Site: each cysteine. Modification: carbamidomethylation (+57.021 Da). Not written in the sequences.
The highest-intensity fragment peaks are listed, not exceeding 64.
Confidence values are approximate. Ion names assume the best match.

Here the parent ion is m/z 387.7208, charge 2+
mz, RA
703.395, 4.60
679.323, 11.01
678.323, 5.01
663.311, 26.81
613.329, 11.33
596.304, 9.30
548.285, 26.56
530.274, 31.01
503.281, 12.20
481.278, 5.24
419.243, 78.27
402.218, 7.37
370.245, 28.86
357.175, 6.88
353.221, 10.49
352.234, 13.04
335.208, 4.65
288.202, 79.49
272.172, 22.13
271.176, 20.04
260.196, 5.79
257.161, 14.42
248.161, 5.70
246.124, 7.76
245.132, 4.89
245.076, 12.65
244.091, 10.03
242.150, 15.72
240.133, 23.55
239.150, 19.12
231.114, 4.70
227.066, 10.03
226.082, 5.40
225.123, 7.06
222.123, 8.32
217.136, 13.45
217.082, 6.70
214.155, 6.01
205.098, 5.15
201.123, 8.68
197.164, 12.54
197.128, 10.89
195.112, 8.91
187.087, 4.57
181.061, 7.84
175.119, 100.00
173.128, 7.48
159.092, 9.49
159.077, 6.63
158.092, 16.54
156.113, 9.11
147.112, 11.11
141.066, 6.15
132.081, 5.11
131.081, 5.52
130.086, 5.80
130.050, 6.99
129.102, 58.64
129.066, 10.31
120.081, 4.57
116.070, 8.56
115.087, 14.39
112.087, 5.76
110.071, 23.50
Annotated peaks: 129.102 y1-H2O, 503.281 y4, 147.112 y1, 159.077 b2, 141.066 b2-H2O, 130.086 y1-NH3, 260.196 y2, 131.081 a2, 703.395 y6
Sequence: ASLQDLK
Estimated confidence: fairly high
Precursor error: -1.6 ppm
Protein match: Nischarin (Nisch, Q80TM9)
Measured neutral mass: 773.427 Da
Probable second peptide in the scan: KQLQDEMLR, 3+, precursor 387.54. Ions: 175.119 y1, 257.161 b2, 288.202 y2, 370.245 b3, 419.243 y3, 548.285 y4, 613.329 b5, 663.311 y5

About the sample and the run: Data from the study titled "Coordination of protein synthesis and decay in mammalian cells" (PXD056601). The sample was taken from Mus musculus. The digestion used trypsin. Setup: Orbitrap Exploris 480, HCD.